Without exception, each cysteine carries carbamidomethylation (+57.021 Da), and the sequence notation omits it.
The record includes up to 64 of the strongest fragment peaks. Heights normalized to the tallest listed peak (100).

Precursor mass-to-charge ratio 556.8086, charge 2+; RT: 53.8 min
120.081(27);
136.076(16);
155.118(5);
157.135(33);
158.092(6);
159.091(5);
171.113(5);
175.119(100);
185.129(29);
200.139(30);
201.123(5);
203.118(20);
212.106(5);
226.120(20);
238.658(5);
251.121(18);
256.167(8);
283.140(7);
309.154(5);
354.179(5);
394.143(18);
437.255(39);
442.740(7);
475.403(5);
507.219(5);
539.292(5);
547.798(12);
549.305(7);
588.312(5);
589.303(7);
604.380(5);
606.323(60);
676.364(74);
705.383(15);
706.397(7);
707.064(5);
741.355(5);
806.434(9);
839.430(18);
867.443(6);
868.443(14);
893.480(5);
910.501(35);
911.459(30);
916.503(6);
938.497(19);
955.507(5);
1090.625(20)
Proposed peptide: ALAVALDYVR + a sodium ion in place of a proton (+21.982 Da) (site open) (good)
Observed mass: 1111.603 Da
Ions assigned: {"136.076": "imm. Y", "157.135": "a2", "158.092": "y1-NH3", "171.113": "internal AV", "175.119": "y1", "185.129": "b2", "256.167": "b3", "437.255": "y3", "547.798": "p-H2O++", "676.364": "b7", "741.355": "y6-NH3", "839.430": "b8", "910.501": "a9", "911.459": "y8-NH3", "938.497": "b9"}

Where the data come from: organism=Brucella abortus. The sample: strain: 104-M; material: cells. Protease used: trypsin. Instrument: Q Exactive.